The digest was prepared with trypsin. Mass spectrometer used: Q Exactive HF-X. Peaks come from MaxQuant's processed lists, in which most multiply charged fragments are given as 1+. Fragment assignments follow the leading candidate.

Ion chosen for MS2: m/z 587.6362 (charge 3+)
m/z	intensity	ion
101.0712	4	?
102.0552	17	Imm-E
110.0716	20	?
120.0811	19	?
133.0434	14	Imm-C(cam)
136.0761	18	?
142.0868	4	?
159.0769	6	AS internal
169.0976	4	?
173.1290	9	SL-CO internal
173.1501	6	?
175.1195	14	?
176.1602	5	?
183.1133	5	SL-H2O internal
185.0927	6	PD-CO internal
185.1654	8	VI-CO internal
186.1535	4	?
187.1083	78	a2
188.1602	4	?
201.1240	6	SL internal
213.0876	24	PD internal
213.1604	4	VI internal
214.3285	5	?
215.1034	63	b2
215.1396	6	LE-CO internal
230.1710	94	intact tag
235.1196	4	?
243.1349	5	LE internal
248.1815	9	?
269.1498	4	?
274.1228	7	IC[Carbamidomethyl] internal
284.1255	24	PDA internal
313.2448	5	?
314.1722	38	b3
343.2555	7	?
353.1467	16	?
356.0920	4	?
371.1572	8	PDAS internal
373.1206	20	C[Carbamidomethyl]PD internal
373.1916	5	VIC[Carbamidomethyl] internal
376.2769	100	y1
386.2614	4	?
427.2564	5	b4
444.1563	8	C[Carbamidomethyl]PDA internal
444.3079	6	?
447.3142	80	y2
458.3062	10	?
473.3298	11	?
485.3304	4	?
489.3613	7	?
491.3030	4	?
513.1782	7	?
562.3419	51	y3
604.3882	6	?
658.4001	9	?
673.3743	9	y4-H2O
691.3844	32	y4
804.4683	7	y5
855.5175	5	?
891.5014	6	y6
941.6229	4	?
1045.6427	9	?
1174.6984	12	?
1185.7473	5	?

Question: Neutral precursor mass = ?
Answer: Mass (neutral) 1759.887 Da, computed as (m/z − 1.00728) × 3.

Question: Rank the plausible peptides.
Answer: DVVIC[Carbamidomethyl]PDASLEDAK[TMT6plex]
Reliability: 0.99
Competing matches: n/a